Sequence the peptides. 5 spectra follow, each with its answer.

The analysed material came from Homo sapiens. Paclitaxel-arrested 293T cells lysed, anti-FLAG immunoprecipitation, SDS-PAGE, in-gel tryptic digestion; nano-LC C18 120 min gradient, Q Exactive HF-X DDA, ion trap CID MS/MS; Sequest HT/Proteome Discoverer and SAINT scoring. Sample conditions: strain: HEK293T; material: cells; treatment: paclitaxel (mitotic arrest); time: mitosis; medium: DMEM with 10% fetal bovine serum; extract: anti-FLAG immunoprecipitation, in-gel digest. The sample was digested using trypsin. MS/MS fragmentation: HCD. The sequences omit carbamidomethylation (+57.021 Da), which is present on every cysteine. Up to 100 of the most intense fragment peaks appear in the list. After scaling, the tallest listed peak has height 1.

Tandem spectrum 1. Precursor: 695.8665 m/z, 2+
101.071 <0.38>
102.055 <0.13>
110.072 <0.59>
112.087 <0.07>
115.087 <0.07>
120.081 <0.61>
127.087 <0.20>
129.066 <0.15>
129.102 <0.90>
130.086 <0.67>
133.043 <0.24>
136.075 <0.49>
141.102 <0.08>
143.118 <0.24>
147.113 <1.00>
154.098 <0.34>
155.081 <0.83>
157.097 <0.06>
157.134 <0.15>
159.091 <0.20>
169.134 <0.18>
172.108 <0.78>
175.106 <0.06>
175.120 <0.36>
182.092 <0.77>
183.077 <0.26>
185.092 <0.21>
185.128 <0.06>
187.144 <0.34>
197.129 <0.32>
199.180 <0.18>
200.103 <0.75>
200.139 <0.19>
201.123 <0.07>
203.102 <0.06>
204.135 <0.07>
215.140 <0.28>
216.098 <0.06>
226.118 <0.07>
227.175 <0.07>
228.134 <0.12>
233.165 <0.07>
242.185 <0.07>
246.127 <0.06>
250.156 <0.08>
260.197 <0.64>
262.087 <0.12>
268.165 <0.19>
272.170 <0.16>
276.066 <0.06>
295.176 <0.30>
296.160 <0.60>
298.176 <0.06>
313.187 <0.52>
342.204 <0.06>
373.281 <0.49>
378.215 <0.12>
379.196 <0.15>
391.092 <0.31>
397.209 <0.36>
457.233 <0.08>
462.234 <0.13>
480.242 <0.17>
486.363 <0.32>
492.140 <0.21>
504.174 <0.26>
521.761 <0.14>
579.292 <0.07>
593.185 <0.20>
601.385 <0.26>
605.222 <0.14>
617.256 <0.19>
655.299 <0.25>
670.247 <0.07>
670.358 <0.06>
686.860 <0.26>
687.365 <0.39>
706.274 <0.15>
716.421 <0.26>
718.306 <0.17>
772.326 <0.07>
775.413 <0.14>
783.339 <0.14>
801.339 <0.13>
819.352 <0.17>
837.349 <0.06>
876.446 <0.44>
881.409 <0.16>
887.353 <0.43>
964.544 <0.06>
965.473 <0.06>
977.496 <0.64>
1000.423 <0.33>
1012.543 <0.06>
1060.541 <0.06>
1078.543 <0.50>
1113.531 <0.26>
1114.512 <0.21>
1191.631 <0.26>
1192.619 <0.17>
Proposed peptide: QALTTCDDILIK
Conf.: 0.99
Precursor error: +0.8 ppm
From protein: Kinesin-like protein KIF20A (KIF20A, O95235)
Neutral mass: 1389.718 Da
Assignments: a1+ (101.071), y1-H2O+ (129.102), y1-NH3+ (130.086), imm(C(cam)) (133.043), y1+ (147.113), internal AL-CO (157.134), a2+ (172.108), internal TT-CO (175.106), b2-H2O+ (182.092), b2-NH3+ (183.077), internal TT-H2O (185.092), internal AL (185.128), internal LT-CO (187.144), internal LT-H2O (197.129), internal IL-CO (199.180), b2+ (200.103), internal TT (203.102), internal LT (215.140), internal IL (227.175), y2-H2O+ (242.185), y2+ (260.197), internal TC (262.087), internal CD (276.066), b3-H2O+ (295.176), b3-NH3+ (296.160), b3+ (313.187), internal DIL (342.204), y3+ (373.281), internal CDD (391.092), b4-NH3+ (397.209), internal DDIL (457.233), y8-H2O++ (480.242), y4+ (486.363), internal TCDD (492.140), internal CDDI (504.174), p-H2O++ (686.860), p-H2O++ 13C (687.365), y6+ (716.421), b7-H2O+ (772.326), y7+ (876.446), b8-H2O+ (887.353), y8+ (977.496), y9-H2O+ (1060.541), y9+ (1078.543), b10-H2O+ (1113.531), b10-NH3+ (1114.512), y10+ (1191.631)

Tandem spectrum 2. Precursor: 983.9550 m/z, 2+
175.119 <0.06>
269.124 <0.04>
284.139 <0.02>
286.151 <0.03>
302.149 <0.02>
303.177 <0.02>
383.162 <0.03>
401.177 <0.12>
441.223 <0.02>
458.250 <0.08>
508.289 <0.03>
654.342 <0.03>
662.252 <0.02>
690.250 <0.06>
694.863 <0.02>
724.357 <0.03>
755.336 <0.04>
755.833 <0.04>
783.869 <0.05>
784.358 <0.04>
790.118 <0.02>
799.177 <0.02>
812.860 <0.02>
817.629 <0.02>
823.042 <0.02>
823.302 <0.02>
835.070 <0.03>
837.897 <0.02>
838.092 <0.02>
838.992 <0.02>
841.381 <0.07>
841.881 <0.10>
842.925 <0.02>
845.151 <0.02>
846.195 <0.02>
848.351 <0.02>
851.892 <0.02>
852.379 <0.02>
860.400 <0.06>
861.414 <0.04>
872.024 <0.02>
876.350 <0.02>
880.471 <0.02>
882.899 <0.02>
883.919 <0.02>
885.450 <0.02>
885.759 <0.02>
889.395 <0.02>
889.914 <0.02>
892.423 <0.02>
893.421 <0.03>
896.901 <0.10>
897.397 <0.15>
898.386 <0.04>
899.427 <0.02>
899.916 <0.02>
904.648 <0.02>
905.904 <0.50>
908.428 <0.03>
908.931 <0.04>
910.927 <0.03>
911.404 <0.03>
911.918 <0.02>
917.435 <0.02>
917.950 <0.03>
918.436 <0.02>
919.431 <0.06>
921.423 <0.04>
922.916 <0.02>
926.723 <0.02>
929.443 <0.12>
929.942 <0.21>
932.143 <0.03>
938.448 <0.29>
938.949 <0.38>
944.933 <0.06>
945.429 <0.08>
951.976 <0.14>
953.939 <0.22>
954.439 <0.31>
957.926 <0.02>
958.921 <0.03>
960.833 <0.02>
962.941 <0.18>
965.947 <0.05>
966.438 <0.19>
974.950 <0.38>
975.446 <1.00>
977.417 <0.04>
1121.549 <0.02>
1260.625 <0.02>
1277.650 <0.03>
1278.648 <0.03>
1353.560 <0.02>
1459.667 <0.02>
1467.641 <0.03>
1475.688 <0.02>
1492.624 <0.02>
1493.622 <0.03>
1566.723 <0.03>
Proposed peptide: ERDCESVCFIGRPWR
Conf.: 0.99
Precursor error: +0.8 ppm
From protein: General transcription factor 3C polypeptide 1 (GTF3C1, Q12789)
Neutral mass: 1965.895 Da
Assignments: y1+ (175.119), b2-NH3+ (269.124), b2+ (286.151), b3+ (401.177), y3-NH3+ (441.223), y3+ (458.250), y5-NH3+ (654.342), a5+ (662.252), b5+ (690.250), b12++ (755.336), b12++ 13C (755.833), y12++ (783.869), y13++ (841.381), y13++ 13C (841.881), a7+ (848.351), b7+ (876.350), b14++ (896.901), b14++ 13C (897.397), y14-NH3++ (910.927), y14++ (919.431), p-H2O++ (974.950), p-NH3++ (975.446), y10-NH3+ (1260.625), y10+ (1277.650), y10+ 13C (1278.648), b11+ (1353.560), b12-NH3+ (1492.624), b12-NH3+ 13C (1493.622), y12+ (1566.723)

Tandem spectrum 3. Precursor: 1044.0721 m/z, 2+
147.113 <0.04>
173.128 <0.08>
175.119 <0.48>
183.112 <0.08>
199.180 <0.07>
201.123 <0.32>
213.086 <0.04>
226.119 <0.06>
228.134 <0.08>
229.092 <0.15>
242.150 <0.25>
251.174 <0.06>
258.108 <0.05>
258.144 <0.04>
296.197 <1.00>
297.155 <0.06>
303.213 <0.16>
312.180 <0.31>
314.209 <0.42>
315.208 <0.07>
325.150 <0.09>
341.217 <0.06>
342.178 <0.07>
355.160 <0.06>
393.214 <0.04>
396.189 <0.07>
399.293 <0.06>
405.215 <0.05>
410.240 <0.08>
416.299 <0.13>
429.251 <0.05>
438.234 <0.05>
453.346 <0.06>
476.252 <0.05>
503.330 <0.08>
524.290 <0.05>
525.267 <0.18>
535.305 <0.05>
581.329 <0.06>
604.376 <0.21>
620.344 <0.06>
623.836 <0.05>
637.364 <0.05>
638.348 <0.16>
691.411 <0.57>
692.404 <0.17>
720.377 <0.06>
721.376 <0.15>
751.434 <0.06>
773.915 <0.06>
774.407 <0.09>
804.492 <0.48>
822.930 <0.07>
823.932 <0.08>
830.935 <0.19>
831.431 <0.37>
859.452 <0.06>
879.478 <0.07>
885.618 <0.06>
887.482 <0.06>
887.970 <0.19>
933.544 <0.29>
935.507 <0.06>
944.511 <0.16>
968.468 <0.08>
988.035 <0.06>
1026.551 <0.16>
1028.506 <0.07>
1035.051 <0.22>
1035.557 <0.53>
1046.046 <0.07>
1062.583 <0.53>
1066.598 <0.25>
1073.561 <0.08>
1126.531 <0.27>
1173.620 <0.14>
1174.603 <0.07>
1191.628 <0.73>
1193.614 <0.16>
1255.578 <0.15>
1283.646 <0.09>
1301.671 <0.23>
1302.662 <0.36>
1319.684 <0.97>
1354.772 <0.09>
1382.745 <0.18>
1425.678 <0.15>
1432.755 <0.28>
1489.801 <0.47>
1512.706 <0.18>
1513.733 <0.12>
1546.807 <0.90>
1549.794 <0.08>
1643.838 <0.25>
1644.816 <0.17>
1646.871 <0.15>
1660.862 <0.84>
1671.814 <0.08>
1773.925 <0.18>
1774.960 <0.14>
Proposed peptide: LSLLNGGLQEEELSTSLKR
Conf.: 0.99
Precursor error: +1.3 ppm
From protein: Kinesin-like protein KIF20A (KIF20A, O95235)
Neutral mass: 2086.130 Da
Assignments: a2+ (173.128), y1+ (175.119), b2-H2O+ (183.112), b2+ (201.123), internal LN (228.134), internal NGG (229.092), internal LQ (242.150), internal QE (258.108), b3-H2O+ (296.197), y2+ (303.213), b3+ (314.209), internal LLN (341.217), internal LNGG (342.178), y3+ (416.299), y4+ (503.330), b6-NH3+ (581.329), y5+ (604.376), b7-H2O+ (637.364), b7-NH3+ (638.348), y6+ (691.411), b8-NH3+ (751.434), y14++ (773.915), y7+ (804.492), y15++ (830.935), y15++ 13C (831.431), b9-NH3+ (879.478), y16++ (887.482), y8+ (933.544), y17-NH3++ (935.507), p-H2O++ (1035.051), p-NH3++ (1035.557), y9+ (1062.583), y10-H2O+ (1173.620), y10-NH3+ (1174.603), y10+ (1191.628), b12+ (1283.646), y11-H2O+ (1301.671), y11-NH3+ (1302.662), y11+ (1319.684), y12+ (1432.755), y13+ (1489.801), y14+ (1546.807), y15-NH3+ (1643.838), y15+ (1660.862), b16+ (1671.814), y16+ (1773.925)

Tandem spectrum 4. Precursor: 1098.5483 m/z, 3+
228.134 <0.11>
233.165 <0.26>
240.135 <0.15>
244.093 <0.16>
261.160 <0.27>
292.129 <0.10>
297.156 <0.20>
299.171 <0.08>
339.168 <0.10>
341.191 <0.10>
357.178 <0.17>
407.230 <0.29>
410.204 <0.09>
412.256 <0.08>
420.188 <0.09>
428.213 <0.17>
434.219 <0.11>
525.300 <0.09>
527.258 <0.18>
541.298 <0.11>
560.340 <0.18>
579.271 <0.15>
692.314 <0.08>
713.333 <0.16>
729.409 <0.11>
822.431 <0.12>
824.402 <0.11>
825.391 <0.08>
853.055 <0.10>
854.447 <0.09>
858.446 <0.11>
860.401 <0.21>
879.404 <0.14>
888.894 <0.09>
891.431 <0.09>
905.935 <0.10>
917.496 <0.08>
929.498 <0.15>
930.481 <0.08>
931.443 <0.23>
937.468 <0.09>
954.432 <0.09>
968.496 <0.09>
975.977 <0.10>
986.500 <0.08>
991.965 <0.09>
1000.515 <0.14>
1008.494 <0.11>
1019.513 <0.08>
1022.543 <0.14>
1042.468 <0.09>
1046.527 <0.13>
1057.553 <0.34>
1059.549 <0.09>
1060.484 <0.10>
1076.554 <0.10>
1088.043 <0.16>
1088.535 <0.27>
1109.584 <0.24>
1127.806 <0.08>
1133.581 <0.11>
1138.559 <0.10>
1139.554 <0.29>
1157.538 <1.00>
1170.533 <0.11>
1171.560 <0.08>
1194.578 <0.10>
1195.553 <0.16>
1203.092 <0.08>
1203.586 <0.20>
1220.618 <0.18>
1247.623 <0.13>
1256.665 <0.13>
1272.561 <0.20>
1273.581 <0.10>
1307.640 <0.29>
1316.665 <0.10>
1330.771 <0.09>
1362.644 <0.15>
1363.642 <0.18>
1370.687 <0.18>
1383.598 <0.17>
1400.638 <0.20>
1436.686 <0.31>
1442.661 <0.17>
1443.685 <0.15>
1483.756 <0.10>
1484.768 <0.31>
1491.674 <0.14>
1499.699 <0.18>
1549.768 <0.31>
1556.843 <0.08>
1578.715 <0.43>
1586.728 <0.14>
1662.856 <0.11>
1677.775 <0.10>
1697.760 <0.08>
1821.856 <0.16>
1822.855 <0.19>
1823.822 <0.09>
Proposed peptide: LGEKDLPHSVIDNDNYLNFSSLSSGALPYK
Conf.: 0.90
Precursor error: -0.6 ppm
From protein: Pleckstrin homology-like domain family B member 2 (PHLDB2, Q86SQ0)
Neutral mass: 3292.623 Da
Assignments: y3+ (407.230), y8+ (822.431), b15++ (824.402), b16++ (905.935), y9-H2O+ (917.496), b18++ (1019.513), y10+ (1022.543), b10-NH3+ (1059.549), b10+ (1076.554), y11+ (1109.584), b21-NH3++ (1171.560), y12+ (1256.665), y13+ (1370.687), y14+ (1483.756)

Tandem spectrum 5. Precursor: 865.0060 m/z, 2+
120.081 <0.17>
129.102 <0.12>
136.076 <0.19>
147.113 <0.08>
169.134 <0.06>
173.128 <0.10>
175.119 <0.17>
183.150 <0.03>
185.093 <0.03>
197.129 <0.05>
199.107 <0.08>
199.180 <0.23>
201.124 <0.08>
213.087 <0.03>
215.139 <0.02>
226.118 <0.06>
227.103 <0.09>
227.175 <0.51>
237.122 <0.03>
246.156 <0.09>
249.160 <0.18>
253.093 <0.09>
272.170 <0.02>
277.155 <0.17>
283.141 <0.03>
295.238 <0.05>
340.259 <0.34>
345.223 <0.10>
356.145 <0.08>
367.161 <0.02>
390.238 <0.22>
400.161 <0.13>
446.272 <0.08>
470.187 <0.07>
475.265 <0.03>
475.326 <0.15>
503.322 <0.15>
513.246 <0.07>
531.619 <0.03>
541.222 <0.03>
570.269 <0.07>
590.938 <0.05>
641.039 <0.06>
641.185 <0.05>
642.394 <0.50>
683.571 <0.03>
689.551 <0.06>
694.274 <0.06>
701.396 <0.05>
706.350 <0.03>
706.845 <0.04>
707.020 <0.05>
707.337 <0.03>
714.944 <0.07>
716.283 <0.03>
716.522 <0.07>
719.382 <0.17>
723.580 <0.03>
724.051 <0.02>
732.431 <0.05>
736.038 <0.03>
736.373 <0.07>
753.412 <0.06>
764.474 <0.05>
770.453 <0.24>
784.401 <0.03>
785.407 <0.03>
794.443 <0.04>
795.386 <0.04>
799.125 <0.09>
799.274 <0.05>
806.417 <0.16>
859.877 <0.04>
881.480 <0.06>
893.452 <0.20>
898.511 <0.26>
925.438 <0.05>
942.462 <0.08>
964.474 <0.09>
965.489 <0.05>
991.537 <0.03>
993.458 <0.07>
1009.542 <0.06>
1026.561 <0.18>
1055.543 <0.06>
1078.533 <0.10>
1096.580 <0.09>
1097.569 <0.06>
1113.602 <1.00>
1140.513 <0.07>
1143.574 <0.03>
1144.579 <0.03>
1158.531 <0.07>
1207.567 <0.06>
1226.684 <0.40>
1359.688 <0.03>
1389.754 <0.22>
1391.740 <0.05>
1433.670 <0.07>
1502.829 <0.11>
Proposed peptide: ILLYISQQQPVTVAR
Conf.: 0.99
Precursor error: +2.3 ppm
From protein: FK506-binding protein 15 (FKBP15, Q5T1M5)
Neutral mass: 1727.997 Da
Assignments: imm(Y) (136.076), internal PV-CO (169.134), internal IS-CO (173.128), y1+ (175.119), internal PV (197.129), a2+ (199.180), internal IS (201.124), internal QP (226.118), b2+ (227.175), y2+ (246.156), internal LY-CO (249.160), internal LY (277.155), b3+ (340.259), y3+ (345.223), internal LLY (390.238), y4+ (446.272), a4+ (475.326), b4+ (503.322), y6+ (642.394), y7+ (770.453), y8-NH3+ (881.480), y8+ (898.511), y9-NH3+ (1009.542), y9+ (1026.561), y10-NH3+ (1096.580), y10+ (1113.602), y11+ (1226.684), y12+ (1389.754), y13+ (1502.829)